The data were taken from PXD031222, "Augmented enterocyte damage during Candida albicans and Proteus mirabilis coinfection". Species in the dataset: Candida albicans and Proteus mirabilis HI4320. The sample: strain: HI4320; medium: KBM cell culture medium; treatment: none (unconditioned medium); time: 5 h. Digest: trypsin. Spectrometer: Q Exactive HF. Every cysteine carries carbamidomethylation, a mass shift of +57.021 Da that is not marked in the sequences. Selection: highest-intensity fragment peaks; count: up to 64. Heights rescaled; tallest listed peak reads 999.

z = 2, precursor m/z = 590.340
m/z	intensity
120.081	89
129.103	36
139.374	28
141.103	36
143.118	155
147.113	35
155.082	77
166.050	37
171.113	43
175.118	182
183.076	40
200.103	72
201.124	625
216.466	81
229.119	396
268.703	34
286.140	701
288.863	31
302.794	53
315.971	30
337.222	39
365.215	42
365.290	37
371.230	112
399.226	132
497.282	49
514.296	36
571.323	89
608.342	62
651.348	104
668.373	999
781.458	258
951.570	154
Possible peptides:
  DIGIIPGPLER (0.99)
Mods: none
Elemental formula: C53H90N14O16
Calculated monoisotopic mass: 1178.6659 Da
Explained intensity: 83%
Protein match: HTH-type transcriptional repressor PurR (purR, B4EWM9)
Position in protein: 180-190
Matched peaks:
120.081	89	unassigned
129.103	36	unassigned
139.374	28	unassigned
141.103	36	unassigned
143.118	155	IG-CO internal
147.113	35	unassigned
155.082	77	PG internal
166.050	37	unassigned
171.113	43	IG internal
175.118	182	y1
183.076	40	unassigned
200.103	72	unassigned
201.124	625	a2
216.466	81	unassigned
229.119	396	b2
268.703	34	unassigned
286.140	701	b3
288.863	31	unassigned
302.794	53	unassigned
315.971	30	unassigned
337.222	39	unassigned
365.215	42	unassigned
365.290	37	unassigned
371.230	112	a4
399.226	132	b4
497.282	49	unassigned
514.296	36	y4
571.323	89	y5
608.342	62	unassigned
651.348	104	y6-NH3
668.373	999	y6
781.458	258	y7
951.570	154	y9